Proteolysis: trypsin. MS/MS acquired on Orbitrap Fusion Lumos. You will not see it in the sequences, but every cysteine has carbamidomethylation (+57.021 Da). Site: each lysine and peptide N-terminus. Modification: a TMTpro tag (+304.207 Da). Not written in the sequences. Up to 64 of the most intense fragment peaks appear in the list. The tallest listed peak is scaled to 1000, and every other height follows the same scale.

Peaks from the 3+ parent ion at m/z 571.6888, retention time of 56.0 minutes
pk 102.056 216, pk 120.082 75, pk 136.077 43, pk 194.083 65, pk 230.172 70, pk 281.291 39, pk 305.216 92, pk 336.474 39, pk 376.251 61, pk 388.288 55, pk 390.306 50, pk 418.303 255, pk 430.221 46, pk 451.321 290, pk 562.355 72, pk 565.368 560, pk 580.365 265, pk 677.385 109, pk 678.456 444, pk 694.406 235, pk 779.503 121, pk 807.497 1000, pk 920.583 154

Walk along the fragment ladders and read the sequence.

The precursor is at m/z 571.6888, its charge is 3+, and its neutral mass is 1712.045 Da.

Take water plus a proton (19.018) as the start and read the y series from the C-terminus:
y1 451.321: +432.303 = K(+304.21)
y2 580.365: +129.044 = E
y3 694.406: +114.041 = N
Taking the last y ion from MH+ leaves 1018.65 = an unassigned stretch

Series: b; read from: N-terminus; start: a proton (1.007):
b1 418.303: +417.296 = L/I with the terminal +304.21
b2 565.368: +147.065 = F
b3 678.456: +113.088 = L/I
b4 807.497: +129.041 = E
b5 920.583: +113.086 = L/I

From b 920.583, y 694.406 and the neutral mass: 99.07 = V

The peptide matched here is LFLEIVNEK; its mass is calculated as 1712.037 Da. The mass differences alone cannot distinguish L from I.

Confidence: confident
Fragment matches: 451.32 is y1, 580.37 is y2, 694.41 is y3, 418.30 is b1, 565.37 is b2, 678.46 is b3, 807.50 is b4, 920.58 is b5, 562.36 is y2-H2O, 677.39 is y3-NH3, 390.31 is a1, 779.50 is a4, 102.06 is immonium E, 120.08 is immonium F, 305.22 is whole tag